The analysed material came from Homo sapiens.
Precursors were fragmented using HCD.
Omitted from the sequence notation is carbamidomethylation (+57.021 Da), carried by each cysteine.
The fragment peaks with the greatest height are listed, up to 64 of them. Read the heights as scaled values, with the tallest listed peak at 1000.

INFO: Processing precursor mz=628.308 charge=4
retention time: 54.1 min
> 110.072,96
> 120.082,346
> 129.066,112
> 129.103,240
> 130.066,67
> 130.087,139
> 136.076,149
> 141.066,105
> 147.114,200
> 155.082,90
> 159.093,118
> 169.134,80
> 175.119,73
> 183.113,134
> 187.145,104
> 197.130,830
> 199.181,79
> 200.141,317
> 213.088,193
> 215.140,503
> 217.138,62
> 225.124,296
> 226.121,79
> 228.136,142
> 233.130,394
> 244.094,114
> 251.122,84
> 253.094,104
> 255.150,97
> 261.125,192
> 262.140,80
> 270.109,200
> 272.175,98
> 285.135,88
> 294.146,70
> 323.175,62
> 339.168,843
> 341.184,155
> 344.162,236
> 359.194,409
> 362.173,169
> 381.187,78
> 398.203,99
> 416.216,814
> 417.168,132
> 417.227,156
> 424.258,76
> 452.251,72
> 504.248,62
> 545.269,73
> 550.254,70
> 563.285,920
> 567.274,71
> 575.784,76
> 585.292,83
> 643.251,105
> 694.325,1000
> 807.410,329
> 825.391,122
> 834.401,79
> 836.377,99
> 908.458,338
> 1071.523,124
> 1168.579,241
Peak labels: 147.11: y1 +K; 262.14: y2 +D; 359.19: y3 +P; 416.22: y4 +G; 563.29: y5 +F; 694.33: y6 +M; 807.41: y7 +I; 908.46: y8 +T; 1071.52: y9 +Y; 1168.58: y10 +P; 585.29: b5; 129.10: y1-H2O; 130.09: y1-NH3; 341.18: y3-H2O; 398.20: y4-H2O; 545.27: y5-H2O; 575.78: y10-H2O^2; 225.12: b2-H2O; 339.17: b3-H2O; 452.25: b4-H2O; 567.27: b5-H2O; 215.14: a2; 155.08: GP internal; 200.14: LN-CO internal; 213.09: PD internal; 228.14: LN internal; 233.13: PY-CO internal; 244.09: DQ internal; 253.09: HD internal; 261.13: PY internal; 270.11: GPD internal; 285.14: FH internal; 344.16: TPY-H2O internal; 362.17: TPY internal; 381.19: HDK internal; 504.25: LDQF internal; 110.07: imm(H); 120.08: imm(F); 136.08: imm(Y)
Leading candidate: ELNLDQFHDKTPYTIMFGPDK with an M+1 precursor
Probability: 0.75
Next best: ELNLDQ(deam)FHDKTPYTIMFGPDK (0.15)
Organism: Homo sapiens
Precursor neutral mass: 2509.203 Da (M+1 peak)